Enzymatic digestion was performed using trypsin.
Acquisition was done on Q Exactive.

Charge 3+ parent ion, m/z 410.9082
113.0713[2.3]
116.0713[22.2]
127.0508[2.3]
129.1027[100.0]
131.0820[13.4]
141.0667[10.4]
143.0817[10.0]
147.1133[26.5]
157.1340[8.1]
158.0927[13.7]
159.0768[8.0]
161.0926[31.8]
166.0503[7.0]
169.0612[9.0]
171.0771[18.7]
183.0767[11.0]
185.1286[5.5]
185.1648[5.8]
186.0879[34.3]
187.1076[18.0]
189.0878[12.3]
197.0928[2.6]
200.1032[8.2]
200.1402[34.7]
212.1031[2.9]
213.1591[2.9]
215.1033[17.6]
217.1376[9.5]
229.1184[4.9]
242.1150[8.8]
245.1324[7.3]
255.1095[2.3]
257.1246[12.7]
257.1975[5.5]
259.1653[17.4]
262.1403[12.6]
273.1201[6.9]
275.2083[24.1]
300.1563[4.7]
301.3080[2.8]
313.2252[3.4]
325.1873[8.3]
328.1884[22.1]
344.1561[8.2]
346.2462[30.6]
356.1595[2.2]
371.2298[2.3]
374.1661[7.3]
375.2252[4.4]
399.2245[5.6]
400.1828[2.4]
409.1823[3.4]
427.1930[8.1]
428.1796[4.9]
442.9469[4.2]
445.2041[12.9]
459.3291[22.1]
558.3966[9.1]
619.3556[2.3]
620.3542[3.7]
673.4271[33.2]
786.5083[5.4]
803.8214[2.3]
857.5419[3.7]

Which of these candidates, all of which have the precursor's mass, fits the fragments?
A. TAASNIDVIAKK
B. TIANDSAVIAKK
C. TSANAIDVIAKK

The answer is C, TSANAIDVIAKK.

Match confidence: near certain, 99%
Peak annotations: y1-H2O at 129.1027; y1 at 147.1133; a2 at 161.0926; b2-H2O at 171.0771; b2 at 189.0878; b3-H2O at 242.1150; int(SAN-H2O) at 255.1095; int(ANA) at 257.1246; y2-H2O at 257.1975; int(SAN) at 273.1201; y2 at 275.2083; int(AID) at 300.1563; int(IAK) at 313.2252; int(IDV) at 328.1884; int(SANA) at 344.1561; y3 at 346.2462; b4-H2O at 356.1595; b4 at 374.1661; int(AIDV) at 399.2245; b5-H2O at 427.1930; b5-NH3 at 428.1796; b5 at 445.2041; y4 at 459.3291; y5 at 558.3966; y6 at 673.4271; y7 at 786.5083; y8 at 857.5419